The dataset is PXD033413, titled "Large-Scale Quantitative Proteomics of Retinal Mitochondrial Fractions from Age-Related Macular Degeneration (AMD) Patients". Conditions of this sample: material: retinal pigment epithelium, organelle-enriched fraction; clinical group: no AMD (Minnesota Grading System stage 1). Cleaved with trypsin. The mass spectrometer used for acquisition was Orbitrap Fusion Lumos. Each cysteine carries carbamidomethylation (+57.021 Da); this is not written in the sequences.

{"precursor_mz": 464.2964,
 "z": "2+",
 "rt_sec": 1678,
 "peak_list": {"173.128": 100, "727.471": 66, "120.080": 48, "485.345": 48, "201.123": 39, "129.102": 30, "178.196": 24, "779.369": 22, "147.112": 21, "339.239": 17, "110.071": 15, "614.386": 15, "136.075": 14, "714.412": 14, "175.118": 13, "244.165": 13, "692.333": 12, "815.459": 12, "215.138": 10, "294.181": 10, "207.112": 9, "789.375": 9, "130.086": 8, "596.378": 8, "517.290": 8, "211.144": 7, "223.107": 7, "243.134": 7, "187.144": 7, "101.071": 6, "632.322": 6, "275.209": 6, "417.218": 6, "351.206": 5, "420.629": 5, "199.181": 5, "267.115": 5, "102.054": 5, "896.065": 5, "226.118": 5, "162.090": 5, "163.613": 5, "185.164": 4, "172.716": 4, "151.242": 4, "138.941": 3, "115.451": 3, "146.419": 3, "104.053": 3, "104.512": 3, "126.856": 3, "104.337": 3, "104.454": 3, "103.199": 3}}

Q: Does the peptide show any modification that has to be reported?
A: Nope.

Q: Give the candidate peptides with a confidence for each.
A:
#1 TVIEPLKK [0.99]

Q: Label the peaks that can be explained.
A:
  173.128 a2
  727.471 y6
  485.345 y4
  201.123 b2
  129.102 y1-H2O
  147.112 y1
  339.239 int PLK
  614.386 y5
  215.138 int IE-CO
  130.086 y1-NH3
  596.378 y5-H2O
  211.144 int PL
  243.134 int IE
  275.209 y2
  102.054 immonium E

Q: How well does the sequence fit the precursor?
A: Theoretical m/z = 464.2973, thus error = -2.0 ppm.

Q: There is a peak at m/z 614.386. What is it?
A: The peak at m/z 614.386 comes from y5, that is, the last 5 residues (EPLKK), charge 1+.